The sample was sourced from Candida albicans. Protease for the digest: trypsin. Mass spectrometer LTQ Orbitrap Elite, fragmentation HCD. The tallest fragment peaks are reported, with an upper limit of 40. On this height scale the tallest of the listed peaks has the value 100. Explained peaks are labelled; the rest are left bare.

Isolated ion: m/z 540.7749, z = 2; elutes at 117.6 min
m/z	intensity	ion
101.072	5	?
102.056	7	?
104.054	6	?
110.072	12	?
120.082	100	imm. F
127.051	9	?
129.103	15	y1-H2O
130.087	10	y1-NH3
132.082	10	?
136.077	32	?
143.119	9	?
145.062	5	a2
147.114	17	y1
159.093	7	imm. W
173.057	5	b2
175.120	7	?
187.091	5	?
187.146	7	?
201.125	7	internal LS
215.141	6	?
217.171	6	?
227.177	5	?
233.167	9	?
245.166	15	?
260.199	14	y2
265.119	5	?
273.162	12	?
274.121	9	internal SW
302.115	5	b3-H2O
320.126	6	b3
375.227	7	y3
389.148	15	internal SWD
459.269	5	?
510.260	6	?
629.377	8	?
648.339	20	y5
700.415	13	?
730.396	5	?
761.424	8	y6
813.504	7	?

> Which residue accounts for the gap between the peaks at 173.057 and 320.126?
Observed 147.069, residue mass 147.068, matched to phenylalanine (F).

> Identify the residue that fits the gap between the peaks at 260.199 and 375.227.
That is a gap of 115.028, so it matches aspartate (D) (residue mass 115.027).

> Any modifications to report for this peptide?
No modification to report.

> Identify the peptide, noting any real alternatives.
GDFLSWDLK
Match probability: 99%

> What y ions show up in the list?
y1, y2, y3, y5 and y6.